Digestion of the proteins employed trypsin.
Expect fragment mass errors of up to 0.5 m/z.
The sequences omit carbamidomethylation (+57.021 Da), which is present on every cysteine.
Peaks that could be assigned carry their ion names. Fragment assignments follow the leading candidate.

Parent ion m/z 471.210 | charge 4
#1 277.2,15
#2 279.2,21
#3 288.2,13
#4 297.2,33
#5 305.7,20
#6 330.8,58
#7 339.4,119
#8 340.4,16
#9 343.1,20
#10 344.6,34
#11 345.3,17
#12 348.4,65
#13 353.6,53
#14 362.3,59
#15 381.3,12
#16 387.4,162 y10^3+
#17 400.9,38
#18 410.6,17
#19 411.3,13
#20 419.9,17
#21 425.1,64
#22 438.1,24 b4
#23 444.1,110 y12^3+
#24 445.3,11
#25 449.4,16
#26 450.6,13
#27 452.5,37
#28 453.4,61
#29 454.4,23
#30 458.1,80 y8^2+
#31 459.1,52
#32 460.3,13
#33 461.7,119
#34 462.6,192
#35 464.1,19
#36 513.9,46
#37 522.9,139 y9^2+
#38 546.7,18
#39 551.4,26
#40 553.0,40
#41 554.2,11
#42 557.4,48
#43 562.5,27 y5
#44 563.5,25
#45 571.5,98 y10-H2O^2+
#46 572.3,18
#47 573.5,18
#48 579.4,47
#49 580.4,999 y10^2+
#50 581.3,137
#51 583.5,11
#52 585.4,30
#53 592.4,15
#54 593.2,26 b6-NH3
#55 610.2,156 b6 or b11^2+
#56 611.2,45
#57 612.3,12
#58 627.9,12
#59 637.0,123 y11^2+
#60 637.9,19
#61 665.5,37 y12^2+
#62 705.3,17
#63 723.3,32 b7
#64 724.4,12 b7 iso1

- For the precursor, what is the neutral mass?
  1880.811 Da, where the mass equals 4 times (m/z − 1.00728).

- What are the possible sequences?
  GHENDGLDEDHTAKSEK (confident, 99%)

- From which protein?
  Uncharacterized protein (CGI_10027089, K1QJG6), residues 421 to 437.

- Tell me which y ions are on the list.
  y5, y8, y9, y10, y11 and y12.

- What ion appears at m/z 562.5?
  m/z 562.5 is assigned as y5, that is, the last 5 residues (AKSEK), charge 1+.

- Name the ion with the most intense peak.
  The peak at m/z 580.4 is y10^2+: the last 10 residues (DEDHTAKSEK), charge 2+.